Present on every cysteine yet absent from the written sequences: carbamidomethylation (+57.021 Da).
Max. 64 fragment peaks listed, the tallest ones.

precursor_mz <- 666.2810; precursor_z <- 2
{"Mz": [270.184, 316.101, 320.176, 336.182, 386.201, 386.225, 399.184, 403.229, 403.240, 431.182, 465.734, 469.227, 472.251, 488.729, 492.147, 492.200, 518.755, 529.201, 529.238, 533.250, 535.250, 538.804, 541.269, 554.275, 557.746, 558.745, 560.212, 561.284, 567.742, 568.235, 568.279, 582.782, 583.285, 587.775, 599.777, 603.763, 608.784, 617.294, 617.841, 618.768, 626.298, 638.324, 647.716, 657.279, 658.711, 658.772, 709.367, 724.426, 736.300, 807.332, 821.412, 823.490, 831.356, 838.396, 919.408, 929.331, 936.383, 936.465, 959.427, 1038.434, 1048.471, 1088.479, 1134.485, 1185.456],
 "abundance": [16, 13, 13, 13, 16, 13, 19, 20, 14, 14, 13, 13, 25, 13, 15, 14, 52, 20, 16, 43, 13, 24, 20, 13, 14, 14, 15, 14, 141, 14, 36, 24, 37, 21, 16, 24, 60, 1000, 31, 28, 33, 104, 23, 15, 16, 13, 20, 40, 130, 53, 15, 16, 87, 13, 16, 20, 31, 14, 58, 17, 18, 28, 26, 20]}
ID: S(+79.97)VEDRFDQQK
Est. probability: 99%
Formula: C52H83N16O23P; Monoisotopic mass: 1330.5555 Da; Bond coverage: 7 of 9; Protein match: Desmoplakin (DSP, P15924); Position in protein: 1127-1136; Taxon: Homo sapiens; Order taken from the database: R5-D7
Matched peaks:
ion	m/z
y3	403.23
y6	821.41
y7	936.47
y8++	533.25
y9++	582.78
b7	929.33
b8++	529.20
b9	1185.46
y3-NH3	386.20
y8-NH3	1048.47
b7-H3PO4	831.36
b8-H3PO4	959.43
prec-H3PO4++	617.29
prec-H2O++	657.28

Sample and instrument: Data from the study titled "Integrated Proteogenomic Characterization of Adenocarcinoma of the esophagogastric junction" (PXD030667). Sample origin: Homo sapiens. The protein sample was treated with trypsin for digestion. The instrument used was autoflex.